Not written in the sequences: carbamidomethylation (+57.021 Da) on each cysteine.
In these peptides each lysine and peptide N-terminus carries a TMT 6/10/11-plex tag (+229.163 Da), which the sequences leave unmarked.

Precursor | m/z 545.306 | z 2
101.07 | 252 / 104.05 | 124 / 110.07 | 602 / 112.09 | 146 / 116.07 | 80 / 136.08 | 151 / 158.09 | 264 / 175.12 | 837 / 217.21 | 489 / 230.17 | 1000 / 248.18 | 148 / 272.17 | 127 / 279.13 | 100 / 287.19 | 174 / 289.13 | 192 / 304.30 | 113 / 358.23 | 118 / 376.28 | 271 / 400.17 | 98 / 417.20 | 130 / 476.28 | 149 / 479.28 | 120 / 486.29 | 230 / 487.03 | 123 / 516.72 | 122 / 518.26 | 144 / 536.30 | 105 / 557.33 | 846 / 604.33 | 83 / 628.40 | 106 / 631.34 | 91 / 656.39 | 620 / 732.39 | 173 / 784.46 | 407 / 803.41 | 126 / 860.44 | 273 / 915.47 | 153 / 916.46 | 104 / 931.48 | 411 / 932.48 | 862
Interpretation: GAGAAVQMR
Est. probability: 99%
Theoretical neutral mass: 1088.5964 Da
Matched intensity: 56%
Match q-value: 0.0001
Observed mass: 1088.597 Da
Fragment ions: 230.17 (whole tag), 557.33 (b(5)), 175.12 (y(1)), 656.39 (b(6)), 784.46 (b(7)), 158.09 (y(1)-NH3), 101.07 (immonium Q), 486.29 (b(4)), 289.13 (y(2)-NH3), 287.19 (b(1)), 732.39 (y(7)), 112.09 (immonium R-NH3), 417.20 (y(3)-NH3), 803.41 (y(8)), 104.05 (immonium M), 358.23 (b(2)), 628.40 (a(6)), 536.30 (precursor-H2O++), 604.33 (y(5))

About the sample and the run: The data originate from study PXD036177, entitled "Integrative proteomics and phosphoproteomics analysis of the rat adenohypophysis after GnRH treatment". The biological source of the sample is Rattus norvegicus. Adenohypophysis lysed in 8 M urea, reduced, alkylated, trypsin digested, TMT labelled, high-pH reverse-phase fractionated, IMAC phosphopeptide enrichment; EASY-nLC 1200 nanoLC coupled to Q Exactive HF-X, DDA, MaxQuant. The sample: material: adenohypophysis; multiplexed conditions: negative control and GnRH (gonadorelin) treated. Proteins were subjected to digestion with trypsin. Note that fragmentation was by HCD.